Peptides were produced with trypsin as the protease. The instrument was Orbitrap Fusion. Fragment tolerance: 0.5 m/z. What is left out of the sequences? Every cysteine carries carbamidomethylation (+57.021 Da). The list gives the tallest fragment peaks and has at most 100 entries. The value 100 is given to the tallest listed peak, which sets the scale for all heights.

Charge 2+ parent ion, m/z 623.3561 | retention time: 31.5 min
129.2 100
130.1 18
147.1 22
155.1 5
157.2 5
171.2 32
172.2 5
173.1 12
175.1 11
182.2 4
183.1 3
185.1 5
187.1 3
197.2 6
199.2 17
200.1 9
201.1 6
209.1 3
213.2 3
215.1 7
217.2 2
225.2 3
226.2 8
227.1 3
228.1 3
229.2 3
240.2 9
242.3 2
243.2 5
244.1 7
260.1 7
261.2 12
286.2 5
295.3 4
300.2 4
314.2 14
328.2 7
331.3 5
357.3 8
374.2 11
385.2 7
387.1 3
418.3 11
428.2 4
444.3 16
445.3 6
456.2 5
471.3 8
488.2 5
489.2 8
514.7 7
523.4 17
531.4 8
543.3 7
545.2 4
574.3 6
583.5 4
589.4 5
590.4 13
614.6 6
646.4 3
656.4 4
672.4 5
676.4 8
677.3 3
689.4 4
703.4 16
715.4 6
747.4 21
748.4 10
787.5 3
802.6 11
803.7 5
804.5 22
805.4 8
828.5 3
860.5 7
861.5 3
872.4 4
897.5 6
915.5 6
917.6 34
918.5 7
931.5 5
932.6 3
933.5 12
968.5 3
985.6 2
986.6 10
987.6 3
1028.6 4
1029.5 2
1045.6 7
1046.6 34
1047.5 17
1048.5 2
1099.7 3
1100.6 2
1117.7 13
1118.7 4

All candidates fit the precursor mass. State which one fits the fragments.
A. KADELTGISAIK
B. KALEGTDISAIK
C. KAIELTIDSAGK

The answer is B, KALEGTDISAIK.

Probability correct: 0.99
Ion assignments:
129.2  y1-H2O
1046.6  y10
804.5  y8
147.1  y1
747.4  y7
1047.5  y10 13C
314.2  y3-NH3
1117.7  y11
933.5  y9
374.2  y7^2
418.3  y4
986.6  b10
748.4  y7 13C
200.1  b2
531.4  y5
805.4  y8 13C
471.3  a5
715.4  b7
897.5  b9-H2O
331.3  y3
243.2  y2-NH3
1118.7  y11 13C
295.3  b3-H2O
182.2  b2-H2O
1028.6  y10-H2O
787.5  y8-NH3
828.5  b8
646.4  y6
968.5  b10-H2O
987.6  b10 13C
242.3  y2-H2O